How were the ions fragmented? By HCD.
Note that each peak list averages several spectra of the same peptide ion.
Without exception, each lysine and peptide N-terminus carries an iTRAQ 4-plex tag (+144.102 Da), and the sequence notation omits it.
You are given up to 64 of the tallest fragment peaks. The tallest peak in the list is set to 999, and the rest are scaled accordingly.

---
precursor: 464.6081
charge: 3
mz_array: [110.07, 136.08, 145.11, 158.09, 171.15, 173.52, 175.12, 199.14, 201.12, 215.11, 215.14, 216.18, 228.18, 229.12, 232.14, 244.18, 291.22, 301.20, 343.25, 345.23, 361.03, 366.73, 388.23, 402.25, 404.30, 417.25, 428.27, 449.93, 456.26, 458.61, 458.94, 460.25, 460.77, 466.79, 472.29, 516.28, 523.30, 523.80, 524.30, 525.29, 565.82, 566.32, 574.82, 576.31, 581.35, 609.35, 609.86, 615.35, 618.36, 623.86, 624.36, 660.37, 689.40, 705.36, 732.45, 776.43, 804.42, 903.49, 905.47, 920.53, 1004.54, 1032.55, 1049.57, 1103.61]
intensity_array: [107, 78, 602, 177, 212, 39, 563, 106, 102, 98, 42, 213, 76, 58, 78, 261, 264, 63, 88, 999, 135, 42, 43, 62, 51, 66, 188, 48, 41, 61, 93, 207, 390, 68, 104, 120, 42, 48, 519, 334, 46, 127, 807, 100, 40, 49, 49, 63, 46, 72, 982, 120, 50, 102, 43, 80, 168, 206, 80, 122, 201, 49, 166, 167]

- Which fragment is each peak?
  {"y1 +R": 175.12, "y2 +G": 232.14, "y3 +L": 345.23, "y4 +D": 460.25, "y5 +K": 732.45, "y5^2": 366.73, "y6^2 +T": 417.25, "y7 +S": 920.53, "y7^2": 460.77, "y8 +E": 1049.57, "y8^2": 525.29, "y9^2 +V": 574.82, "b1 +V": 244.18, "b2 +V": 343.25, "b3 +E": 472.29, "b5 +ST": 660.37, "b6^2 +K": 466.79, "b7^2 +D": 524.30, "b9^2 +LG": 609.35, "y1-17": 158.09, "y2-17": 215.11, "y8-17": 1032.55, "y8-18^2": 516.28, "y9-18^2": 565.82, "a1": 216.18, "p-18^3": 458.61, "int. VE-28": 201.12, "int. VE": 229.12, "int. KD": 388.23, "int. STKD": 576.31, "intact tag": 145.11, "p-18^3 13C": 458.94, "b9^2 13C": 609.86}

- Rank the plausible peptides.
  1. VVESTKDLGR: firm